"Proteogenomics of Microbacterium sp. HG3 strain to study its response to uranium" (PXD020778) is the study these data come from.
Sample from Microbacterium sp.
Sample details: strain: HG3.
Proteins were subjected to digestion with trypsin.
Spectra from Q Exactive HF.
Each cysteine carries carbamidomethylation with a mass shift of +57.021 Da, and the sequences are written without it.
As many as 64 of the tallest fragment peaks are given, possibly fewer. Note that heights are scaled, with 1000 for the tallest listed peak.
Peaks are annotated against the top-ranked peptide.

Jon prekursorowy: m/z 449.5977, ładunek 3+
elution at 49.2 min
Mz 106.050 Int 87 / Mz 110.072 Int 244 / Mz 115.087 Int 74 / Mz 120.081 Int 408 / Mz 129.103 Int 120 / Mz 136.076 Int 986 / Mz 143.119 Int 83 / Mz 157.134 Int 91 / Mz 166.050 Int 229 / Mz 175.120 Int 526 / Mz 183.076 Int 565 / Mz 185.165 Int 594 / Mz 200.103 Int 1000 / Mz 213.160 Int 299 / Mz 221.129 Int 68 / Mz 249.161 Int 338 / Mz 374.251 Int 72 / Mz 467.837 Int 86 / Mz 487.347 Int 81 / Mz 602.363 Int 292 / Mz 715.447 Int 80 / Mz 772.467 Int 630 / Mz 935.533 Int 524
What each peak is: y1 +R at 175.120, y3 +AK at 374.251, y5 +DL at 602.363, y6 +L at 715.447, y7 +G at 772.467, y8 +Y at 935.533, b2 +AQ at 200.103, b2-NH3 at 183.076, internal VL-CO at 185.165, internal VL at 213.160, Y immonium at 136.076
Possible peptides:
1. AQVLYGLDLAKR	secure, 99%
PTMs: none | Molecular formula: C61H103N17O17 | Calculated mass: 1345.7718 Da | Intensity explained: 74% | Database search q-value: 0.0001 | Observed mass: 1345.771 Da | Order taken from the database: A1-Q2, V3-L4, D8-L9, A10-K11